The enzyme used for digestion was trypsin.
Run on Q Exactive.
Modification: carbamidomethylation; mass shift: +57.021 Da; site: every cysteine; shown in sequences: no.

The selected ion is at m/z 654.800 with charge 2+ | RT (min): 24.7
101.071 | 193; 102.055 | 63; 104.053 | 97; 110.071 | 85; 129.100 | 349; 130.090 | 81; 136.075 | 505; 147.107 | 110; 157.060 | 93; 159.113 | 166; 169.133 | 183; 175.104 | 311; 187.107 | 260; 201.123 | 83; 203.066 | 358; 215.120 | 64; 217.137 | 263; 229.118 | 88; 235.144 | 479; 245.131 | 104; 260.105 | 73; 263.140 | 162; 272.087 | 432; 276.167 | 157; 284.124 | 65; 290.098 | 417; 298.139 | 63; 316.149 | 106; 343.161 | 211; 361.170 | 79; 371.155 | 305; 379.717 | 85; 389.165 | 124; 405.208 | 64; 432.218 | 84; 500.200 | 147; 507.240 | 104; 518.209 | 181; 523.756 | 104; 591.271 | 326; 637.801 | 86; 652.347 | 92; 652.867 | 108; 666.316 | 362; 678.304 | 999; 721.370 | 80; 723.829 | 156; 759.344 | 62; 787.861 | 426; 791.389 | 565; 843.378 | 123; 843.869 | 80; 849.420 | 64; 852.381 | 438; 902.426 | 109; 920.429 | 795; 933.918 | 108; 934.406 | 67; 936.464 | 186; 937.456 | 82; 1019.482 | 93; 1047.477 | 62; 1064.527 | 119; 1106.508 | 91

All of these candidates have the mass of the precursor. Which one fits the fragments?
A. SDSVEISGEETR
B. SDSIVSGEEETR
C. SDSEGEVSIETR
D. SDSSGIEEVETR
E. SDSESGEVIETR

A

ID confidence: 99%
Marked peaks: y2 at 276.167, y3 at 405.208, y5 at 591.271, y6 at 678.304, y7 at 791.389, y8 at 920.429, b2 at 203.066, b3 at 290.098, b4 at 389.165, b5 at 518.209, y8-H2O at 902.426, b3-H2O at 272.087, b4-H2O at 371.155, b5-H2O at 500.200, a4 at 361.170, SV-CO internal at 159.113, SV internal at 187.107, IS internal at 201.123, VE internal at 229.118, SVE-H2O internal at 298.139, SVE internal at 316.149, imm E at 102.055